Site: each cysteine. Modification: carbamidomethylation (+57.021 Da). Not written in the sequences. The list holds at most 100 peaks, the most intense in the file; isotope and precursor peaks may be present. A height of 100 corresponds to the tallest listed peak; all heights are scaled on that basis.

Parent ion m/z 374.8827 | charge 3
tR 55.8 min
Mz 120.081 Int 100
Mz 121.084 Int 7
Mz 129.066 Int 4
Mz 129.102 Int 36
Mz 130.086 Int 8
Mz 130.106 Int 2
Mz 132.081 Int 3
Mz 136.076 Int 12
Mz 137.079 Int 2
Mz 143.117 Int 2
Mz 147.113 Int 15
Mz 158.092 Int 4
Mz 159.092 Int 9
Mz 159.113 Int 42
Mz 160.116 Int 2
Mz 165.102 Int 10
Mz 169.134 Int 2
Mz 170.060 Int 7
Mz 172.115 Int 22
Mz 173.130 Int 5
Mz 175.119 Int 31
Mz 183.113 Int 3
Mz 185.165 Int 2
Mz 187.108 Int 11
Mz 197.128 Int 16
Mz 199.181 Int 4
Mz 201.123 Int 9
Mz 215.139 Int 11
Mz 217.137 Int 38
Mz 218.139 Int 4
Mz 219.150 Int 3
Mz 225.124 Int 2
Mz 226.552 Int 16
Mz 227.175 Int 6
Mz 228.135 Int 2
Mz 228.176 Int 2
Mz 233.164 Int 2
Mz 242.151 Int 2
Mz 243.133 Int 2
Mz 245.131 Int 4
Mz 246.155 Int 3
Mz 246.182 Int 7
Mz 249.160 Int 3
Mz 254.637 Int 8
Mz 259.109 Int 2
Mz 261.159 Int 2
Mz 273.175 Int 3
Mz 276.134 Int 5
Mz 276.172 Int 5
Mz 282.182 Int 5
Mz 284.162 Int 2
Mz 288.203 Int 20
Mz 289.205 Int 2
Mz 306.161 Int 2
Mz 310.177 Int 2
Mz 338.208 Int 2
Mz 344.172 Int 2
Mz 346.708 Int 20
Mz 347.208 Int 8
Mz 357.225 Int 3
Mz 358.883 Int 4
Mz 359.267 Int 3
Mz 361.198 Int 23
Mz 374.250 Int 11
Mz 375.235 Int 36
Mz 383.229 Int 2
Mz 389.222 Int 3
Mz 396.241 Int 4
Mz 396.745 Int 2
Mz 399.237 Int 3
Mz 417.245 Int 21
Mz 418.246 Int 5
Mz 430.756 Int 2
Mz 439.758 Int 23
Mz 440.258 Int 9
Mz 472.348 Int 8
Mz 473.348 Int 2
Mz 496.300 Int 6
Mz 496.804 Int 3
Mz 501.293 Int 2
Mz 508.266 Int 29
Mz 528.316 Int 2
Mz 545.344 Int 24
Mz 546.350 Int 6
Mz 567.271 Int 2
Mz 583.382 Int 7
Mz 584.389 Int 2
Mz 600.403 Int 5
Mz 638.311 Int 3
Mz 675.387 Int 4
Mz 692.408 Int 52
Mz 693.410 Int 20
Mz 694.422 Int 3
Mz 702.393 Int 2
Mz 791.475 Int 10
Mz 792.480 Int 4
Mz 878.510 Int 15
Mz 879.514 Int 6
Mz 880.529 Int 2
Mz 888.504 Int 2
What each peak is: imm. F at 120.081, imm. F isotope at 121.084, y_1-NH3 at 158.092, int. SV-CO at 159.113, int. SV-CO isotope at 160.116, int. IS-CO at 173.130, y_1 at 175.119, int. IS-H2O at 183.113, int. SV at 187.108, int. IS at 201.123, int. EL-CO at 215.139, a_2 at 217.137, a_2 isotope at 218.139, int. EL-H2O at 225.124, int. EL at 243.133, b_2 at 245.131, y_4++ at 273.175, int. FK at 276.172, y_2 at 288.203, y_2 isotope at 289.205, y_5++ at 346.708, y_5++ isotope at 347.208, y_6++ at 396.241, y_6++ isotope at 396.745, y_3-H2O at 399.237, y_3 at 417.245, y_3 isotope at 418.246, y_7-H2O++ at 430.756, y_7++ at 439.758, y_7++ isotope at 440.258, y_8++ at 496.300, y_8++ isotope at 496.804, y_4-NH3 at 528.316, y_4 at 545.344, y_4 isotope at 546.350, y_5-NH3 at 675.387, y_5 at 692.408, y_5 isotope at 693.410, y_6 at 791.475, y_6 isotope at 792.480, y_7 at 878.510, y_7 isotope at 879.514
Best candidate: MISVFKELR
Certainty: 0.99
Molecular formula: C51H87N13O13S
Calculated mass: 1121.6267 Da
Source protein: 6-phosphogluconate dehydrogenase, decarboxylating (Ferpe_0141, H9U9V3)
Position in protein: 290-298
Organism: Fervidobacterium pennivorans
Measured neutral mass: 1121.626 Da
Residues the ladder does not order: none

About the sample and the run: The specimen is from Fervidobacterium pennivorans DSM 9078. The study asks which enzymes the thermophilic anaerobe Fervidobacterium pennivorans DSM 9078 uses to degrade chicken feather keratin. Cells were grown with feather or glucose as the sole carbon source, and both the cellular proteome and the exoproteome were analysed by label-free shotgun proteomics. Proteins were extracted by bead-beating, briefly run into SDS-PAGE as a single band, alkylated and digested with trypsin. Peptides were analysed on an Orbitrap Exploris 480 in data-dependent mode and quantified by spectral counting. The sample: strain: DSM 9078; genome: CP003260. Proteolysis: trypsin. The spectra were recorded on Orbitrap Exploris 480.